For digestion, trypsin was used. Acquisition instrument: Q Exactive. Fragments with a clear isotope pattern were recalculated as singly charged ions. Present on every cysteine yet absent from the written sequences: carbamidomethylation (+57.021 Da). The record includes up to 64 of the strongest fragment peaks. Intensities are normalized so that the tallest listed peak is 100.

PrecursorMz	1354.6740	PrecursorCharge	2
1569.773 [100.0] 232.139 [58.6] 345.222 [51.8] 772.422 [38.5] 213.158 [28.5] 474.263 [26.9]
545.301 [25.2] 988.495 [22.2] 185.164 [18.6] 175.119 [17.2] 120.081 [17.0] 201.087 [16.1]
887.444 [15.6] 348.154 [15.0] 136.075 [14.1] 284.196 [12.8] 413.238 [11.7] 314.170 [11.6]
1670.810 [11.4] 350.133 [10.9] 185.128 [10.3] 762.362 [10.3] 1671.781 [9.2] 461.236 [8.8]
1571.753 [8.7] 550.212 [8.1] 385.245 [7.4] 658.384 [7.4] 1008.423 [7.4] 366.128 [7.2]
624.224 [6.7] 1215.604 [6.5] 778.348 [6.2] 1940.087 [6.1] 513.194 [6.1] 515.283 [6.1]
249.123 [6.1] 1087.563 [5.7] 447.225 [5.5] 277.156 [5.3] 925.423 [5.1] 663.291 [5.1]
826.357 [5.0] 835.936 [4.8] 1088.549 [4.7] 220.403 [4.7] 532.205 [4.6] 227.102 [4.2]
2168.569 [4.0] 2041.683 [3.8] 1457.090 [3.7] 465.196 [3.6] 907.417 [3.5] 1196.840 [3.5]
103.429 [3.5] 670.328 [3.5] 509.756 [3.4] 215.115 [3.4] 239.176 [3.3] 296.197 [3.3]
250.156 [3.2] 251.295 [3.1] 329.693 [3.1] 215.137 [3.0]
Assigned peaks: 175.119 [y1 +R], 232.139 [y2 +G], 345.222 [y3 +L], 474.263 [y4 +E], 545.301 [y5 +A], 658.384 [y6 +L], 772.422 [y7 +N], 887.444 [y8 +D], 988.495 [y9 +T], 1087.563 [y10 +V], 1569.773 [y14], 1670.810 [y15 +T], 213.158 [b2 +VL], 284.196 [b3 +A], 413.238 [b4 +E], 762.362 [b7 +FSD], 925.423 [b8 +Y], 215.115 [y2-NH3], 907.417 [b8-H2O], 185.164 [a2], 185.128 [LA internal], 201.087 [AE internal], 215.137 [LT internal], 227.102 [PE internal], 314.170 [LAE internal], 348.154 [AEF internal], 350.133 [FSD internal], 366.128 [SDY internal], 461.236 [LAEF internal], 513.194 [FSDY internal], 120.081 [immonium F], 136.075 [immonium Y]
Sequences that fit:
1. VLAEFSDYLTPEQQVTDNLAELGR (99%)
Monoisotopic mass: 2707.3341 Da
Measured neutral mass: 2707.333 Da